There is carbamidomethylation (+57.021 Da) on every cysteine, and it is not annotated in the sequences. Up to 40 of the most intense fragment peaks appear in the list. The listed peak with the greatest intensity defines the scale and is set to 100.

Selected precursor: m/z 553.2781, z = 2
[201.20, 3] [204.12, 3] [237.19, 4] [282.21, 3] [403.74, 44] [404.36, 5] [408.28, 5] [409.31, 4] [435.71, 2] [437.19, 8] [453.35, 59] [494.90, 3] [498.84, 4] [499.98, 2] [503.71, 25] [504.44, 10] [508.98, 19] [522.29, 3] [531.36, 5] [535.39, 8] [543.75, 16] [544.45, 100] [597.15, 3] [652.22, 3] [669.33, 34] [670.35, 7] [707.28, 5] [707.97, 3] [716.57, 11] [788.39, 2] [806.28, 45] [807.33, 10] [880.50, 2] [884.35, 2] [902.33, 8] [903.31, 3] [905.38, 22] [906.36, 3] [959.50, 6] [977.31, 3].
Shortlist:
1) VTVHCTGFGK 99%
Molecular formula: C48H76N14O14S
Calculated monoisotopic mass: 1104.5386 Da
Precursor error: +2.7 ppm
From protein: peptidylprolyl isomerase (Os02g0760300, A3ABK7)
Location: 22-31
Identified fragments:
- b2, 201.20
- y2, 204.12
- b3-H2O, 282.21
- y7^2, 403.74
- y4, 408.28
- b4, 437.19
- y8^2, 453.35
- y9^2, 503.71
- y5, 508.98
- p-H2O^2, 544.45
- b5, 597.15
- y6-NH3, 652.22
- y6, 669.33
- y7-H2O, 788.39
- y7, 806.28
- y7 13C, 807.33
- b8-H2O, 884.35
- b8, 902.33
- b8 13C, 903.31
- y8, 905.38
- y8 13C, 906.36
- b9, 959.50

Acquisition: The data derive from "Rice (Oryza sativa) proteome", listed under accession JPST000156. Taxonomy: Oryza sativa. Shotgun proteogenomics of undifferentiated cultured rice cells to build a proteome database that maps peptides to the rice genome and finds novel gene features. Tryptic digests were analysed unfractionated or after strong cation exchange or isoelectric focusing fractionation. Recorded for this sample: material: undifferentiated cultured cells; extract: tryptic digest; fraction: IEF fraction 4. The enzyme used for digestion was trypsin. Note that the instrument was LTQ Orbitrap. Fragment tolerance: 0.5 m/z.